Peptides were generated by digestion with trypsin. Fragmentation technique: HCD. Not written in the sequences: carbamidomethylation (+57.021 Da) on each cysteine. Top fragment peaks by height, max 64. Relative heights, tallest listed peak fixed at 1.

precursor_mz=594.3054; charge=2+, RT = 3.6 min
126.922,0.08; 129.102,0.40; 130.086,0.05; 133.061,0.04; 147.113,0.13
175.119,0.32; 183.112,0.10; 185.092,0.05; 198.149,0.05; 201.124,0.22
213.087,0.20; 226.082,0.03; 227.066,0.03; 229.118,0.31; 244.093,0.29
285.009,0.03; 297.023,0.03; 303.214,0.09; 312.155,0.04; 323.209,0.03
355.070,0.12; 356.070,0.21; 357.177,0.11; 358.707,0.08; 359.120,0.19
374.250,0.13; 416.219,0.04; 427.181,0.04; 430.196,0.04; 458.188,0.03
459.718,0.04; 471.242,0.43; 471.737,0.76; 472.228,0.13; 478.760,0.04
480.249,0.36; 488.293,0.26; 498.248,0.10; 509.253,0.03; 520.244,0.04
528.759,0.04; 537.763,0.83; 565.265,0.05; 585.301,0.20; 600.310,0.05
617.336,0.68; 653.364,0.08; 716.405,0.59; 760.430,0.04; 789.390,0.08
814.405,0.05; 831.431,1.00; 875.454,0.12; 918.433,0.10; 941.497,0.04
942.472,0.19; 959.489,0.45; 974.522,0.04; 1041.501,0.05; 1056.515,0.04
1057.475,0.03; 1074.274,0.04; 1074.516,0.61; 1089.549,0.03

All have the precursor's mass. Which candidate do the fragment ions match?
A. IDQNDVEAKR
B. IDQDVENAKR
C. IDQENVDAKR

It's B: IDQDVENAKR. The number of matched b and y ions is 11 for A, 15 for B and 11 for C.

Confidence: 0.99
Marked peaks:
ion	m/z
y1	175.119
a2	201.124
b2	229.118
internal DQ	244.093
y2	303.214
b3	357.177
y6^2	358.707
internal DQD	359.120
y3	374.250
y7^2	416.219
internal DQDV	458.188
y8-H2O^2	471.242
y8-NH3^2	471.737
y8^2	480.249
y4	488.293
y9-H2O^2	528.759
y9^2	537.763
precursor-H2O^2	585.301
y5-NH3	600.310
y5	617.336
y6	716.405
y7-NH3	814.405
y7	831.431
y8-NH3	942.472
y8	959.489
y9-H2O	1056.515
y9	1074.516